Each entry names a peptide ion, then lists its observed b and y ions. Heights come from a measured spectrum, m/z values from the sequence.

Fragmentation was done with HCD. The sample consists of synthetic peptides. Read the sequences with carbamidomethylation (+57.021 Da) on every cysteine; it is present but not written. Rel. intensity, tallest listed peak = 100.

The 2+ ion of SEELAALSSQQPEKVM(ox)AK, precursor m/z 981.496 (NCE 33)
(147.1128 9) y1
(217.0819 53) b2
(218.1499 16) y2
(346.1245 100) b3
(365.1853 39) y3
(459.2086 42) b4
(464.2537 21) y4
(530.2457 46) b5
(592.3487 21) y5
(601.2828 75) b6
(624.8163 8) y11²⁺
(681.3583 9) y12²⁺
(714.3668 26) b7
(716.8768 21) y13²⁺
(721.3913 5) y6
(752.3954 14) y14²⁺
(799.4070 2) b15²⁺
(801.3989 12) b8
(808.9374 10) y15²⁺
(818.4440 95) y7
(873.4587 9) y16²⁺
(946.5026 13) y8
(1016.4895 2) b10
(1074.5612 11) y9
(1144.5481 12) b11
(1161.5933 34) y10
(1248.6252 86) y11
(1361.7094 36) y12
(1432.7465 27) y13
(1503.7836 17) y14
(1597.8068 2) b15

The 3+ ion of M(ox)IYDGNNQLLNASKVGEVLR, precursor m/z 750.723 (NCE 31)
(175.1190 12) y1
(261.1267 31) b2
(288.2030 5) y2
(387.2714 9) y3
(424.1901 19) b3
(444.2691 4) y8²⁺
(479.7876 4) y9²⁺
(536.8091 10) y10²⁺
(573.3355 26) y5
(593.3511 10) y11²⁺
(649.8932 7) y12²⁺
(672.4039 21) y6
(770.9439 11) y14²⁺
(800.4988 8) y7
(827.9654 7) y15²⁺
(856.4761 39) y16²⁺
(887.5309 19) y8
(913.9896 59) y17²⁺
(958.5680 10) y9
(995.5212 100) y18²⁺
(1052.0632 5) y19²⁺
(1072.6110 25) y10
(1185.6949 18) y11
(1298.7791 13) y12

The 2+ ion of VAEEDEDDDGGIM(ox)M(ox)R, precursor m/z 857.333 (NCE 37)
(171.1128 100) b2
(175.1190 24) y1
(300.1554 26) b3
(322.1544 14) y2
(429.1980 9) b4
(469.1898 21) y3
(582.2738 8) y4
(639.2953 7) y5
(696.3168 23) y6
(811.3437 11) y7
(926.3706 12) y8
(1041.3976 22) y9

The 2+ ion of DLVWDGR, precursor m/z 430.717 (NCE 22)
(175.1190 1) y1
(229.1183 63) b2
(232.1404 13) y2
(267.1270 1) y4²⁺
(316.6612 24) y5²⁺
(328.1867 12) b3
(347.1674 14) y3
(373.2032 1) y6²⁺
(514.2660 1) b4
(533.2466 100) y4
(632.3151 73) y5

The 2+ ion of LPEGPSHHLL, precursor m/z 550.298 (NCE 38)
(132.1019 6) y1
(211.1441 37) b2
(245.1860 20) y2
(340.1867 9) b3
(352.1979 3) y6²⁺
(380.7086 11) y7²⁺
(382.2449 70) y3
(397.2082 6) b4
(428.2090 43) b8²⁺
(445.2299 4) y8²⁺
(484.7511 6) b9²⁺
(493.7563 53) y9²⁺
(494.2609 25) b5
(519.3038 21) y4
(703.3886 22) y6
(718.3519 38) b7
(760.4100 100) y7
(855.4108 19) b8
(889.4526 50) y8
(968.4948 2) b9
(986.5054 26) y9

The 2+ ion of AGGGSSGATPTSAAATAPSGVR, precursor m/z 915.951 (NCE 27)
(175.1190 4) y1
(243.1088 2) b4
(330.1408 4) b5
(331.2088 1) y3
(417.1729 3) b6
(418.2408 2) y4
(474.1943 4) b7
(515.2936 33) y5
(545.2314 10) b8
(586.3307 15) y6
(593.3148 5) y13²⁺
(643.8386 2) y14²⁺
(646.2791 24) b9
(687.3784 14) y7
(743.3318 1) b10
(751.3839 2) y17²⁺
(758.4155 14) y8
(829.4526 14) y9
(844.3795 2) b11
(851.9214 1) y20²⁺
(880.4321 1) y21²⁺
(900.4897 8) y10
(931.4116 1) b12
(987.5218 9) y11
(1002.4487 2) b13
(1073.4858 2) b14
(1088.5695 4) y12
(1144.5229 2) b15
(1185.6222 100) y13
(1245.5706 2) b16
(1286.6699 25) y14
(1316.6077 3) b17
(1357.7070 5) y15
(1414.7285 9) y16
(1501.7605 3) y17